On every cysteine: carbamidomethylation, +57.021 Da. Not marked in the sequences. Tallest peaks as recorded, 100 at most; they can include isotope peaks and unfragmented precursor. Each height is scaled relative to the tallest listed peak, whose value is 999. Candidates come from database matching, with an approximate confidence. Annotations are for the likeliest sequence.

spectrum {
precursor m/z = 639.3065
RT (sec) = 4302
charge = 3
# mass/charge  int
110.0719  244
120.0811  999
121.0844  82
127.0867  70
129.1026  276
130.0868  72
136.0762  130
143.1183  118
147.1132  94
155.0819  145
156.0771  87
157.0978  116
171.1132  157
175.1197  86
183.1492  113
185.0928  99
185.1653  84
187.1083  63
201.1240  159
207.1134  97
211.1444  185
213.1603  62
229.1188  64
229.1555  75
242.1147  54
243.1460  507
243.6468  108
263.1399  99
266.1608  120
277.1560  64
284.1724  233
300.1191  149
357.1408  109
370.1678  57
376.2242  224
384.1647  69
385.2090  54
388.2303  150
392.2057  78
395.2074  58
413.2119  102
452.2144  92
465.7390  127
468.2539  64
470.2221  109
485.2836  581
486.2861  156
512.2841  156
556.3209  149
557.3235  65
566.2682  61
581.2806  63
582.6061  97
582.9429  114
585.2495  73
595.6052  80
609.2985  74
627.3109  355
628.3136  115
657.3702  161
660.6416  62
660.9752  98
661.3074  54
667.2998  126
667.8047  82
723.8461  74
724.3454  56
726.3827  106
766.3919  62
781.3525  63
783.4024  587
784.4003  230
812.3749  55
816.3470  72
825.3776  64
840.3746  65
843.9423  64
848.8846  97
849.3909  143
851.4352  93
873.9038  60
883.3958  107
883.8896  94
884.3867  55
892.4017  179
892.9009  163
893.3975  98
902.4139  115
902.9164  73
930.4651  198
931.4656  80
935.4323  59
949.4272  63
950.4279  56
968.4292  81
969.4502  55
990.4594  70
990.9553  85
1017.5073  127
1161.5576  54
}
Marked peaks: 110.0719 immonium H; 120.0811 immonium F; 121.0844 immonium F isotope; 127.0867 internal GP-CO; 129.1026 y1-H2O; 130.0868 y1-NH3; 143.1183 a2; 147.1132 y1; 155.0819 internal GP; 157.0978 internal GV; 171.1132 b2; 185.0928 internal PS; 201.1240 internal DL-CO; 207.1134 y3(2+); 229.1188 internal DL; 242.1147 internal GPS; 266.1608 y2-H2O; 284.1724 y2; 300.1191 internal PSD; 357.1408 internal GPSD; 392.2057 y7(2+); 395.2074 y3-H2O; 413.2119 y3; 452.2144 b5-H2O; 465.7390 y8(2+); 470.2221 b5; 512.2841 y4; 581.2806 y11(2+); 582.6061 y17(3+); 582.9429 y17(3+) isotope; 585.2495 internal PSDLGD; 609.2985 y5-H2O; 627.3109 y5; 628.3136 y5 isotope; 667.2998 y13(2+); 667.8047 y13(2+) isotope; 723.8461 y14(2+); 724.3454 y14(2+) isotope; 726.3827 y6; 781.3525 y15(2+); 783.4024 y7; 784.4003 y7 isotope; 812.3749 b9; 816.3470 y16-NH3(2+); 930.4651 y8; 931.4656 y8 isotope; 968.4292 b11-H2O; 1017.5073 y9; 1161.5576 y11
Sequence: LGPSDLGDGSSFGVDVEHK
Certainty: very high, 99%
Modifications: none | Chemical formula: C82H126N22O31 | Calculated monoisotopic mass: 1914.8959 Da | Mass error: +0.9 ppm | Share of listed intensity explained: 55% | Backbone bonds with an ion: 15 of 18 | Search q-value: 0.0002 | Measured neutral mass: 1914.898 Da | Order not shown by the fragments: L1-G2, P3-S4, G7-D8

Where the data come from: The sample under study is from Marchantia polymorpha. Peptides were produced with trypsin as the protease. Instrument: Q Exactive, HCD.